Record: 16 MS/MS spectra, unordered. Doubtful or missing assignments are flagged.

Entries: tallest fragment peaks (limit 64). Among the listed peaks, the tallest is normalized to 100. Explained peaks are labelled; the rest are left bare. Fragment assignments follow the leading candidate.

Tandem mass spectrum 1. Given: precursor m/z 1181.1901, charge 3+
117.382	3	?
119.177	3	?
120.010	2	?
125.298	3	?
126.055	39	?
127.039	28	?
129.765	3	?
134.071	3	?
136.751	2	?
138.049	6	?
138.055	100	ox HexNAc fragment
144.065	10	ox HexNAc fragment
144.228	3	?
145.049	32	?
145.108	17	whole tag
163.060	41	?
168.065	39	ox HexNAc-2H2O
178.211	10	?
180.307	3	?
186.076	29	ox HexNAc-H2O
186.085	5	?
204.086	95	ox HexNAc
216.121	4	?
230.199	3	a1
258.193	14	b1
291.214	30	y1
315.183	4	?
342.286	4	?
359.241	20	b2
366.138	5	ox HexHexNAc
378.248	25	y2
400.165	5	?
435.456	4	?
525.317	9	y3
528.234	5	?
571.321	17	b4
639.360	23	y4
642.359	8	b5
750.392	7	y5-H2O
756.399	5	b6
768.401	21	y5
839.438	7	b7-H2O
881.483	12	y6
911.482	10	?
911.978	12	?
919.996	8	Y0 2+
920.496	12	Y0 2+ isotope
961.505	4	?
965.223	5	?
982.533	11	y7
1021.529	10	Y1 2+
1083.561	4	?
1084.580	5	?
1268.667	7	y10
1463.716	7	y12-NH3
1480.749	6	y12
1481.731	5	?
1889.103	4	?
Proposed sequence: [+144.1021]-ITPDANTTLENFSK[+144.1021] with an N-glycan of composition HexNAc2Hex8 (+1702.581 Da); the site is not settled, probability 90%

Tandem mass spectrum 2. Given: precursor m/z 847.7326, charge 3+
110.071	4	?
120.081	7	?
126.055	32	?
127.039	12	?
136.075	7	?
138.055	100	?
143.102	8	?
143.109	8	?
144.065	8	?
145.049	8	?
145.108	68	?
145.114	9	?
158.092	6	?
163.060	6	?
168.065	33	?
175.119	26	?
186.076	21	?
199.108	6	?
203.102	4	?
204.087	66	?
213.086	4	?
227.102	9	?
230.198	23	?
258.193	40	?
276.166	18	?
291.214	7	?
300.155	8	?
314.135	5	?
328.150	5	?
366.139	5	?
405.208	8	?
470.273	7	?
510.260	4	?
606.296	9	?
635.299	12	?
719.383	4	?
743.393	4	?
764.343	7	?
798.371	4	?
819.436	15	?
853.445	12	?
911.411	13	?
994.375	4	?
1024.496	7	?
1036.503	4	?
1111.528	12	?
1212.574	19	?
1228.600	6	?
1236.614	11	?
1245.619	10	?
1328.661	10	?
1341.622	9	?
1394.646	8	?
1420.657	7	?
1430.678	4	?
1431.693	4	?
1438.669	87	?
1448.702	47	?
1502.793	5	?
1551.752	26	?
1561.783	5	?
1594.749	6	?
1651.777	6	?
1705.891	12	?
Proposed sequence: no peptide assigned

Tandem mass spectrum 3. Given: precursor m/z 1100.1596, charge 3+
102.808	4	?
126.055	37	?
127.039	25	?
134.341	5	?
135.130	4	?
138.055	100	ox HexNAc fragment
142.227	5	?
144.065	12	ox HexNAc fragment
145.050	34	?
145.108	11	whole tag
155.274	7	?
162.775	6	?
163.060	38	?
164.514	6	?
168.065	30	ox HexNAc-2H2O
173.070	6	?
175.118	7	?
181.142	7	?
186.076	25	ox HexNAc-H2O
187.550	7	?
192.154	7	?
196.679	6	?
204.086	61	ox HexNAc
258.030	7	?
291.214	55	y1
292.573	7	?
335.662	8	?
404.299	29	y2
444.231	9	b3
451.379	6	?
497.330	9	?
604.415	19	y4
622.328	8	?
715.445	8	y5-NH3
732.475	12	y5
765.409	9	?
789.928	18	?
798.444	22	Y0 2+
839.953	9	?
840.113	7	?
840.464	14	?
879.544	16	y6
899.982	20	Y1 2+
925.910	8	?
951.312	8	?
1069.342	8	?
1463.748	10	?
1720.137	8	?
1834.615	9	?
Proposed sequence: [+144.1021]-AN[+1702.5813]NSWFQSILK[+144.1021], probability 90%
Calculated monoisotopic mass: 3297.4524 Da
Mass error: +1.4 ppm

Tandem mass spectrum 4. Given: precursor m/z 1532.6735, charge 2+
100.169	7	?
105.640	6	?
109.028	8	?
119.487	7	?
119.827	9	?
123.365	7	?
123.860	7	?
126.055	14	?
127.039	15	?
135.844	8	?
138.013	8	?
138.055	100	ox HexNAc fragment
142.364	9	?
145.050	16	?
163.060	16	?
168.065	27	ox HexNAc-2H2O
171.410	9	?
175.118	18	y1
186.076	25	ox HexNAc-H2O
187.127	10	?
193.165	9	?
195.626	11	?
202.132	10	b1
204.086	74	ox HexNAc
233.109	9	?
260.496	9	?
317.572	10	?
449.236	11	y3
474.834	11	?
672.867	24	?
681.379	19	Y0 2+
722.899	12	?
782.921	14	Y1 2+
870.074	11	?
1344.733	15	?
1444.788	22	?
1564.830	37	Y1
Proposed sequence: [+144.1021]-GVN[+1702.5813]GSQLLHHR, probability 90%
Calculated monoisotopic mass: 3063.3259 Da
Mass error: +2.1 ppm

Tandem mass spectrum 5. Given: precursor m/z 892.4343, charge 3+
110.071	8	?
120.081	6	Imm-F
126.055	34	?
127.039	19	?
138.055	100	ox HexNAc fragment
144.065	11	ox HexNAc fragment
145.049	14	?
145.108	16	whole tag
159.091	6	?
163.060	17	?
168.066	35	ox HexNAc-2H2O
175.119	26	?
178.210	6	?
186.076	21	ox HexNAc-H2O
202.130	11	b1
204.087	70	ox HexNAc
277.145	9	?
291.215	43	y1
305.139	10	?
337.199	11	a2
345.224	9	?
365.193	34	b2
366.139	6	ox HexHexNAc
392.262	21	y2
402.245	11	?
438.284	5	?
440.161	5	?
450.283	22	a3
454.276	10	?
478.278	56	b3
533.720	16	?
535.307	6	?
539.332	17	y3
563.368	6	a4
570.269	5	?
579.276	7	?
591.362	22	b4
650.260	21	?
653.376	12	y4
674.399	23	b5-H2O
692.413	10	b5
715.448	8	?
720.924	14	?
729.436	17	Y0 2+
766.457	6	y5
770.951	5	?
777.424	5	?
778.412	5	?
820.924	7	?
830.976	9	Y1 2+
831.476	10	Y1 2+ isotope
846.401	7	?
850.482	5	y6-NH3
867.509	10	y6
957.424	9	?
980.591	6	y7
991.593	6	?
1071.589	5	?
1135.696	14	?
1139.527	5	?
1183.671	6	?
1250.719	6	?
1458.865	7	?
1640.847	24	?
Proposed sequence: [+144.1021]-GYLLTLN[+1216.4229]FTK[+144.1021] as its M+1 isotope, probability 90%
Calculated monoisotopic mass: 2673.2762 Da

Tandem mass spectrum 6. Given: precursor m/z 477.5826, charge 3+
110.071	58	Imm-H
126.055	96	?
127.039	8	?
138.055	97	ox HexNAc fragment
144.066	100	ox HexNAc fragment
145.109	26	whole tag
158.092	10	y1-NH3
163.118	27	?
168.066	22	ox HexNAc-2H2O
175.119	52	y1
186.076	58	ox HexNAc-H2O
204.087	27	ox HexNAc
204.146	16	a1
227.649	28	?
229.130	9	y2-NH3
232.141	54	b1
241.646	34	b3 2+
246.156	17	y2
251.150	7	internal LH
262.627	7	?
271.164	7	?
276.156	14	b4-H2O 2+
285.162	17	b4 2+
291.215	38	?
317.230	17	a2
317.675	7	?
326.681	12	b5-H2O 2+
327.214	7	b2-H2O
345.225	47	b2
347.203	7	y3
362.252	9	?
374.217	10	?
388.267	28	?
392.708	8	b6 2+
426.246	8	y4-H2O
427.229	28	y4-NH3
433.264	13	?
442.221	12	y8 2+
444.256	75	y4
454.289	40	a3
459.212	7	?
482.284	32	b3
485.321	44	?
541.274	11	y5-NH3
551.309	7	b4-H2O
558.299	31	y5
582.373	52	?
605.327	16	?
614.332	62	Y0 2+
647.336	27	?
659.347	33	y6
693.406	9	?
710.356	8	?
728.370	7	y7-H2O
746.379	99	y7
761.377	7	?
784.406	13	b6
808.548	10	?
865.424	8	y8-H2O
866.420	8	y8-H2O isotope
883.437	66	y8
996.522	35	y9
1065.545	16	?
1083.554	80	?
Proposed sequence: [+144.1021]-SLHSTNPTAR with O-linked sugar of composition HexNAc1 (+203.079 Da); the site is not settled, probability 90%

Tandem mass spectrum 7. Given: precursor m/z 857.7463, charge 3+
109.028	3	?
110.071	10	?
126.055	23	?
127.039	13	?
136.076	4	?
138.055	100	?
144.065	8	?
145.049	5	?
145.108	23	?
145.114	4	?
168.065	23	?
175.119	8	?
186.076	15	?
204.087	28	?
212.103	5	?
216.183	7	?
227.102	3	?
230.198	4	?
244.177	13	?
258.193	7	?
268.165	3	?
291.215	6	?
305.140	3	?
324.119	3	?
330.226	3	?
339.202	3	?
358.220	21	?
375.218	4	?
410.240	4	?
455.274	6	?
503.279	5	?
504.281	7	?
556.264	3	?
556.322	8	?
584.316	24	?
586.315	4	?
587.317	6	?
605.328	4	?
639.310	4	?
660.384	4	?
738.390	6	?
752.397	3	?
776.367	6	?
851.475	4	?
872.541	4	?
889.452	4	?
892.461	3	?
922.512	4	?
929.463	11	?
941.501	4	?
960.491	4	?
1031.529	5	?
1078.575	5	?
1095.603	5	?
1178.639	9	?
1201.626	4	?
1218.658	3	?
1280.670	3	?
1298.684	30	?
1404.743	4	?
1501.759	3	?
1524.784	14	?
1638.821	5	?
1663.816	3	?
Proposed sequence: unassigned

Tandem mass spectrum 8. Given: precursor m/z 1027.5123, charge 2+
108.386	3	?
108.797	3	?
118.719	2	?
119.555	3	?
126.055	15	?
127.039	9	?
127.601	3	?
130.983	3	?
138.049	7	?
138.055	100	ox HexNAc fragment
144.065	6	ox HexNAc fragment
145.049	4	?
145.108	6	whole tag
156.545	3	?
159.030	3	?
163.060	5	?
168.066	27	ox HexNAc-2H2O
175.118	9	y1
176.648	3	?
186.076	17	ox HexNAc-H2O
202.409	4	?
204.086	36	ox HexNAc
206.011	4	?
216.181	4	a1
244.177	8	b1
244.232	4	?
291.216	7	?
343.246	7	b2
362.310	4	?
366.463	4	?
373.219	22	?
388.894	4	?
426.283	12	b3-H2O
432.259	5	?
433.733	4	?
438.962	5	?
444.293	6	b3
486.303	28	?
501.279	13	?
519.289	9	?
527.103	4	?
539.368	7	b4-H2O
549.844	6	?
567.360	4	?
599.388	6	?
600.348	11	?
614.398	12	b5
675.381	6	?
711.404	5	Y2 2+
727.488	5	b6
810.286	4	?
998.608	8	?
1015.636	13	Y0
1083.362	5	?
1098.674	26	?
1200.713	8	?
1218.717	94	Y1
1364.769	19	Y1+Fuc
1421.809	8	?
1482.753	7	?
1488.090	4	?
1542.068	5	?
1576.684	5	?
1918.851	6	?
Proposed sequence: [+144.1021]-VVTLGLN[+1038.3751]R, probability 90%
Calculated monoisotopic mass: 2053.0059 Da
Mass error: +2.0 ppm

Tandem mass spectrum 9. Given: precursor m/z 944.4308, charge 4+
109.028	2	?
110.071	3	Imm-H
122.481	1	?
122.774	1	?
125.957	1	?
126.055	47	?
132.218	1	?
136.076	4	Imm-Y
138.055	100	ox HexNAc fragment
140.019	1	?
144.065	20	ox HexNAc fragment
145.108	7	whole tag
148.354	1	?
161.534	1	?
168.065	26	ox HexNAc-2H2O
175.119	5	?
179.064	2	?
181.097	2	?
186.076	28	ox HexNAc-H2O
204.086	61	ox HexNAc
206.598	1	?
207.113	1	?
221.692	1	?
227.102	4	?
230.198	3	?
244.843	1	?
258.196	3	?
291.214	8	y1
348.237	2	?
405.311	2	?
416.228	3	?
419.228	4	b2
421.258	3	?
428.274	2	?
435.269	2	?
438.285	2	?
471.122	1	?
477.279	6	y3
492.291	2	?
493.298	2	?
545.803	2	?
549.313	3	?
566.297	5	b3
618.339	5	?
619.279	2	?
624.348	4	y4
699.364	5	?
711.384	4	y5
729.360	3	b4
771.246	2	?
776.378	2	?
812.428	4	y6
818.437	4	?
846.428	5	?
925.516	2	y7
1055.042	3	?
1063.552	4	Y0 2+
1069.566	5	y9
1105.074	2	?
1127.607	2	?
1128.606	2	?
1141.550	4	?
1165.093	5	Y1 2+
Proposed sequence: [+144.1021]-HHFYTNISGLTSFGEK[+144.1021] plus an N-glycan near 1648 Da; its composition is open, taking the precursor as the M+1 isotope peak, probability 90%

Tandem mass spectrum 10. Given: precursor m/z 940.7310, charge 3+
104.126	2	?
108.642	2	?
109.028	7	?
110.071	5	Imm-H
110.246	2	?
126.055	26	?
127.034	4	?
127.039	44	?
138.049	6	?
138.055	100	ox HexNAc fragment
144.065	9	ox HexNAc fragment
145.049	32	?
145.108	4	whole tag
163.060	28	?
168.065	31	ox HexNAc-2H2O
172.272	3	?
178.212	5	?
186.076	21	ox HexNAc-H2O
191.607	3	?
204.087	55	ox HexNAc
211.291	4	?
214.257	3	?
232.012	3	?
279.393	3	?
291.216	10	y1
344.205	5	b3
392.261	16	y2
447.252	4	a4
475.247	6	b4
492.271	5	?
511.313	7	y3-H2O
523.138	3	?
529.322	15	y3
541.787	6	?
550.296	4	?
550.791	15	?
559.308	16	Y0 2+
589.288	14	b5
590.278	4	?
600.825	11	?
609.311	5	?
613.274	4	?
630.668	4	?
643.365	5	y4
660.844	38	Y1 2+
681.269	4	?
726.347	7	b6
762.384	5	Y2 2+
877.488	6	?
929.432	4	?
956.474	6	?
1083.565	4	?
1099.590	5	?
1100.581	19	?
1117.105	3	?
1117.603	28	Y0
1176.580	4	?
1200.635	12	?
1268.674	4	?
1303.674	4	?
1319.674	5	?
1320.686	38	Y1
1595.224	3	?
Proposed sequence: [+144.1021]-AAGMN[+1702.5813]HTK[+144.1021], probability 90%
Calculated monoisotopic mass: 2819.1767 Da
Mass error: -2.0 ppm

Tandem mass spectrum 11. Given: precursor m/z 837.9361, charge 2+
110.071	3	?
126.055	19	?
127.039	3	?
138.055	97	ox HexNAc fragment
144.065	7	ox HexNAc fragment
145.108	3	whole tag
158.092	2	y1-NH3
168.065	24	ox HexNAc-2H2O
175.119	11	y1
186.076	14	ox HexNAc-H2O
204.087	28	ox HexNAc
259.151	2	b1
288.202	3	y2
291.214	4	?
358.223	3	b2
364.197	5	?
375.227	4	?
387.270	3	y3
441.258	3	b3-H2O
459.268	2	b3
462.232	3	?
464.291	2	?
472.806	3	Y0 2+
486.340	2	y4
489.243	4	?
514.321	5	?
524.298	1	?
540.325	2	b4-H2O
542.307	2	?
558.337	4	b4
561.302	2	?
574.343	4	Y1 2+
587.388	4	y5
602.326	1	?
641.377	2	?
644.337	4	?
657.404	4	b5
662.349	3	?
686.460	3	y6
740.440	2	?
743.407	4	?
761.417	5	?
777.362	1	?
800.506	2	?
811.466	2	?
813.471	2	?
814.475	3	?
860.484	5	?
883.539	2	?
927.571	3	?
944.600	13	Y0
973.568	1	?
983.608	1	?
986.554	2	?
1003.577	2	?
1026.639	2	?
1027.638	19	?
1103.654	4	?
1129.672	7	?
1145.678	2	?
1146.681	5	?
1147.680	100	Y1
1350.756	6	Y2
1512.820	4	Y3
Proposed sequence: [+144.1021]-N[+730.2644]VTVVLR, probability 90%
Calculated monoisotopic mass: 1673.8580 Da
Mass error: -0.2 ppm

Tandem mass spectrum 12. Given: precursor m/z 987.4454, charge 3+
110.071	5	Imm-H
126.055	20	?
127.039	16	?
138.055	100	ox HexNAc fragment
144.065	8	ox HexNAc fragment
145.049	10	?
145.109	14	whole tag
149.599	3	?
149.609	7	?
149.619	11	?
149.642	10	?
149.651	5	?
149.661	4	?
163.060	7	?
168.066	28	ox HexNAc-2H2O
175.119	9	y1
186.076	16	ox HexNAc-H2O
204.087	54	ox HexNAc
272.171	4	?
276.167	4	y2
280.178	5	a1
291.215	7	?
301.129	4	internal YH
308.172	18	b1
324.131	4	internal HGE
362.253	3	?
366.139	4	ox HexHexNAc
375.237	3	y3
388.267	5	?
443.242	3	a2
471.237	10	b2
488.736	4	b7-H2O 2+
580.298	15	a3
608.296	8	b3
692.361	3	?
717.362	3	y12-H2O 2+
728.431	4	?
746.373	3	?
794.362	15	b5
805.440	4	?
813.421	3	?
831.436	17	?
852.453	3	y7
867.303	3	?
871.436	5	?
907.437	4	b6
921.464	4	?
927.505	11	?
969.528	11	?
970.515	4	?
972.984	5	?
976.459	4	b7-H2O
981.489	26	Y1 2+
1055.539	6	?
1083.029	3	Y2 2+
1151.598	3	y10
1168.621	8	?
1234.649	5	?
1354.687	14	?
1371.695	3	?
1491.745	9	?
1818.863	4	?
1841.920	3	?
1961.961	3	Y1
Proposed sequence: [+144.1021]-YYHGELSYLNVTR carrying about 1200 Da of N-glycan of unsettled composition, taking the precursor as the M+1 isotope peak, probability 90%

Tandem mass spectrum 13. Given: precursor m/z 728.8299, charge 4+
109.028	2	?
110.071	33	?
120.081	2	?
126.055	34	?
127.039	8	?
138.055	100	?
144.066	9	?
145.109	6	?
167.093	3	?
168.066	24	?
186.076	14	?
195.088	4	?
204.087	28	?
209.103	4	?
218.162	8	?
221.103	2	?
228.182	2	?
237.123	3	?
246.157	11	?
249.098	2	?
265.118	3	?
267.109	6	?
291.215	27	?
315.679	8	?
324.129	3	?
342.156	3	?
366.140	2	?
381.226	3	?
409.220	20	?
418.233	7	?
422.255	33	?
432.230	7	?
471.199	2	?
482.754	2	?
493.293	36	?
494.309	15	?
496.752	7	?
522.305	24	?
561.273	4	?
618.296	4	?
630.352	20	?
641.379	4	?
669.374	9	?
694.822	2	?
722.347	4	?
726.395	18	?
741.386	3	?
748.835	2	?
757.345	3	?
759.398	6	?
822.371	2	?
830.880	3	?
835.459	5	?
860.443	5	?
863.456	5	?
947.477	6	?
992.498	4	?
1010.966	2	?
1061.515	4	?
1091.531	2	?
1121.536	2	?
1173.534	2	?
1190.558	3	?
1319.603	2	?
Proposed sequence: none found

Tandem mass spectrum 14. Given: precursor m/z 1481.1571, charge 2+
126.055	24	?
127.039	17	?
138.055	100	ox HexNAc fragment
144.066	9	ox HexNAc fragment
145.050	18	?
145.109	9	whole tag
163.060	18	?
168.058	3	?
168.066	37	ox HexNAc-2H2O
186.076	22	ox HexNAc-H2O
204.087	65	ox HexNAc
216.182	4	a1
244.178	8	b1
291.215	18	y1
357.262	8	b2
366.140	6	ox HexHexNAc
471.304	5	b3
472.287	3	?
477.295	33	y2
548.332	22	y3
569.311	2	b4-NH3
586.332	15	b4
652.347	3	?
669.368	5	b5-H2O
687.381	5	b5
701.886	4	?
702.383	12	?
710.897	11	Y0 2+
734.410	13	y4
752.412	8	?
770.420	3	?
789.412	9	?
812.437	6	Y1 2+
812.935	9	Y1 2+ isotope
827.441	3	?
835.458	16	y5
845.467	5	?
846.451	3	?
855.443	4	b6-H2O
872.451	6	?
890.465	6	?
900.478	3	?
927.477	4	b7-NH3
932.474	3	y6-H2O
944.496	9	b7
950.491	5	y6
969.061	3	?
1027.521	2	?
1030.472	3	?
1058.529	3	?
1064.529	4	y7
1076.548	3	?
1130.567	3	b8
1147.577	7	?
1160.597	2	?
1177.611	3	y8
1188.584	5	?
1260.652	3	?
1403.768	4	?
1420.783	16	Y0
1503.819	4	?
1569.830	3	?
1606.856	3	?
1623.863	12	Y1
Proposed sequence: [+144.1021]-VIN[+1540.5285]DTWAWK[+144.1021], probability 90%
Calculated monoisotopic mass: 2960.3039 Da
Mass error: -1.4 ppm

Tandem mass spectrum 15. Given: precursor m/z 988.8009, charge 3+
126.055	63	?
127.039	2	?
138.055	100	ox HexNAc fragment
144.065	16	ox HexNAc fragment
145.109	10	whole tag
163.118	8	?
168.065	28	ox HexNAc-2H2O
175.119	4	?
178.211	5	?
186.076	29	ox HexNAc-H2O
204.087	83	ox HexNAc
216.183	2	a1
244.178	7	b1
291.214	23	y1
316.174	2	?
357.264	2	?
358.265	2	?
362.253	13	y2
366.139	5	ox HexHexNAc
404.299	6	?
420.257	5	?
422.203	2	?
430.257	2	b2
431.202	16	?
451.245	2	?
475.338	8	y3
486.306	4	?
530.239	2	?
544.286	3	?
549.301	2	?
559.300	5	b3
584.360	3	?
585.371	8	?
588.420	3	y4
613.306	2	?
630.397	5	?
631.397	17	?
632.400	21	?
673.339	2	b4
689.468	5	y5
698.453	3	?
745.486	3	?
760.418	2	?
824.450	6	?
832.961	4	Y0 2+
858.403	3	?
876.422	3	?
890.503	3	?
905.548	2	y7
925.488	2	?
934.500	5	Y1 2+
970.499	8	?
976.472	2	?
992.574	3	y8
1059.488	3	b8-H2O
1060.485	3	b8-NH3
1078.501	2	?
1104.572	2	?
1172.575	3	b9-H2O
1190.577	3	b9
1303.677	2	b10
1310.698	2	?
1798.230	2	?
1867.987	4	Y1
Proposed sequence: [+144.1021]-VWEN[+1298.4760]SSETLIAK[+144.1021] as its M+1 isotope, probability 90%
Calculated monoisotopic mass: 2962.3784 Da

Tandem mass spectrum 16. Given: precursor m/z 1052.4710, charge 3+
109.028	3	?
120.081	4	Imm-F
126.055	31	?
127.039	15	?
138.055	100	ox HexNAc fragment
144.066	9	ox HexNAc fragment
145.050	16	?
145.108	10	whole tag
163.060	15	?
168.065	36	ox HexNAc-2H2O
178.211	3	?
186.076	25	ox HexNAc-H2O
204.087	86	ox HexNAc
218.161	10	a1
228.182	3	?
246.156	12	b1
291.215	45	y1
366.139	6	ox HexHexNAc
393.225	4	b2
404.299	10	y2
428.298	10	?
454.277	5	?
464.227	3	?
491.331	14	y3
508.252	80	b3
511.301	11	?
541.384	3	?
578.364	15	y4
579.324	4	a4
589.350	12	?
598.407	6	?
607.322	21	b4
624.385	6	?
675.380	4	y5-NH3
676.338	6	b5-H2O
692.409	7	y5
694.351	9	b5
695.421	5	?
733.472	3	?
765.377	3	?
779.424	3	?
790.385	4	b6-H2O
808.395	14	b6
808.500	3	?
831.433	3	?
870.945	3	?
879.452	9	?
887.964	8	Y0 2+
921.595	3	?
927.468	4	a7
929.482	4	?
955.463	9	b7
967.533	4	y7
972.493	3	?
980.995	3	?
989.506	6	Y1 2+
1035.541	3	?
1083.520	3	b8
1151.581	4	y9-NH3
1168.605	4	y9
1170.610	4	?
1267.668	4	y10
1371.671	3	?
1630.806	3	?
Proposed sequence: [+144.1021]-TFDVSNFQN[+1378.4757]SSIK[+144.1021] as its M+2 isotope, probability 90%
Calculated monoisotopic mass: 3152.3898 Da

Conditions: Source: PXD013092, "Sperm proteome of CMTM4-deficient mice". Source species: Mus musculus. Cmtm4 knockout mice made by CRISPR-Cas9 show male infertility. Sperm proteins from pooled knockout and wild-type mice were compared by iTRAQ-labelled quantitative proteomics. Pooled sperm proteins reduced with DTT, alkylated with iodoacetamide, trypsin digested overnight, iTRAQ labelled; analysed on a Q Exactive. Experimental condition: material: sperm; itraq mix: Cmtm4 knockout and wild type. Proteins were digested with trypsin. Note that the instrument was Q Exactive.